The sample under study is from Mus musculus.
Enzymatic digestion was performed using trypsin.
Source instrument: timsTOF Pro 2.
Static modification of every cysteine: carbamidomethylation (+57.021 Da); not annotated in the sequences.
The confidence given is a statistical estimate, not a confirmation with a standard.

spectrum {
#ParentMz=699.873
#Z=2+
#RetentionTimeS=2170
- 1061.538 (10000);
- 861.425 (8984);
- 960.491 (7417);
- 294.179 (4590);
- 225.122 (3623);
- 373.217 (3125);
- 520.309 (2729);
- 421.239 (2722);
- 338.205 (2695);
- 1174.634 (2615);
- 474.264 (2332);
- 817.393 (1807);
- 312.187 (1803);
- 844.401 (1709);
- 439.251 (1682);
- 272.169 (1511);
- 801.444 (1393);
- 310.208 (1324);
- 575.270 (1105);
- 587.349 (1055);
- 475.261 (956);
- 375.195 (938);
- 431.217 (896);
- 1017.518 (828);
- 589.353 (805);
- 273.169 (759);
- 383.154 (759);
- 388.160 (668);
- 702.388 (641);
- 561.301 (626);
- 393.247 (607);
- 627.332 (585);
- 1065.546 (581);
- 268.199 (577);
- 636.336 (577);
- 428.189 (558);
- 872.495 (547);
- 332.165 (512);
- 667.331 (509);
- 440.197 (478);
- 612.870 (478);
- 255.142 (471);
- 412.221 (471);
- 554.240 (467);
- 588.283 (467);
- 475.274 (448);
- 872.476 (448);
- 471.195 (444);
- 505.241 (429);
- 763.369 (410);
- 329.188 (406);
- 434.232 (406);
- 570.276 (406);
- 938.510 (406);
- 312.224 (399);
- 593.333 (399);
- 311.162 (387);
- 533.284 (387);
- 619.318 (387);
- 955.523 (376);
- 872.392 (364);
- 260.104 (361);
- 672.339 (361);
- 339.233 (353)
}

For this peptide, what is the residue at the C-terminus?
Arginine, i.e. R.

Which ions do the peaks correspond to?
225.122	b2
255.142	y2-NH3
260.104	int VC
272.169	y2
310.208	a3
338.205	b3
373.217	y3
388.160	int CNL
421.239	b4-H2O
431.217	y7++
439.251	b4
474.264	y4
520.309	b5-H2O
587.349	y5
627.332	y11-H2O++
636.336	y11++
844.401	y7-NH3
861.425	y7
960.491	y8
1061.538	y9
1174.634	y10

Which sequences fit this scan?
(+27.99)-VPITVCNLTTPR (85%); or something else (15%)

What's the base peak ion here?
Peak m/z 1061.538 -> y9: the last 9 residues (TVCNLTTPR), charge 1+.